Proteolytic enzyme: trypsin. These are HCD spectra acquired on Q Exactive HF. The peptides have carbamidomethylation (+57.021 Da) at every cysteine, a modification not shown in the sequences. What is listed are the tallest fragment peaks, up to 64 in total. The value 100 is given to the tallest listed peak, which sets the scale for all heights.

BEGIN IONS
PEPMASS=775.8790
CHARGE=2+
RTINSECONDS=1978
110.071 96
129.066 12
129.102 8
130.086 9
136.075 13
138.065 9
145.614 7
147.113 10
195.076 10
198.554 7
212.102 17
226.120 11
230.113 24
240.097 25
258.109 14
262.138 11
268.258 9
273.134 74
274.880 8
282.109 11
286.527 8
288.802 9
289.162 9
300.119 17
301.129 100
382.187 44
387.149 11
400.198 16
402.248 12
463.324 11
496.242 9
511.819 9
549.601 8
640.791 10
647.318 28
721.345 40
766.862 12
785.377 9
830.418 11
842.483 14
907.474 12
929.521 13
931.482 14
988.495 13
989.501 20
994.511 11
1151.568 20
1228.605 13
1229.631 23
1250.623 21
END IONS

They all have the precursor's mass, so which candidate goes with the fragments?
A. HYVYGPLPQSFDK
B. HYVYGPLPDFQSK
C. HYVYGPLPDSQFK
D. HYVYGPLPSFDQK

Answer: A (HYVYGPLPQSFDK).

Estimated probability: 0.90
Peak annotations: Imm-H (110.071) | y1-H2O+ (129.102) | y1-NH3+ (130.086) | Imm-Y (136.075) | y1+ (147.113) | internal PQ (226.120) | y2+ (262.138) | a2+ (273.134) | b2+ (301.129) | b3-H2O+ (382.187) | b3+ (400.198) | y4+ (496.242) | y6+ (721.345) | b7+ (830.418) | y8+ (931.482) | y9+ (988.495) | y10+ (1151.568) | y11+ (1250.623)